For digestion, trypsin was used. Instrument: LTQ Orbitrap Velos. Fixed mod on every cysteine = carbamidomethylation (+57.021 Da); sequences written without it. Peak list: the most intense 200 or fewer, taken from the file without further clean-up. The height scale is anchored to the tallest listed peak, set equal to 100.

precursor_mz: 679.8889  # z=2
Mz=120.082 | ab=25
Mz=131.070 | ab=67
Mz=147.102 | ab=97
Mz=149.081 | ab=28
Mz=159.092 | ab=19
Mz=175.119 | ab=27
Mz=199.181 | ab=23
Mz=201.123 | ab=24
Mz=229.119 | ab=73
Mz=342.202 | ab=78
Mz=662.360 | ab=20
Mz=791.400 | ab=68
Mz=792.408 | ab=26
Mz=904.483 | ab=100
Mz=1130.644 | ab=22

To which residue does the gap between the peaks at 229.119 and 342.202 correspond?
The two peaks differ by 113.083; this matches leucine or isoleucine (L/I), residue mass 113.084.

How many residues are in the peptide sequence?
11 residues in total.

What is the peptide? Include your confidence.
LDLLLETWISR
Match probability: 99%
Not ruled out: nothing close

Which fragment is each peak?
159.092 (imm. W); 175.119 (y1); 201.123 (a2); 229.119 (b2); 342.202 (b3); 662.360 (y5); 791.400 (y6); 792.408 (y6 13C); 904.483 (y7); 1130.644 (y9)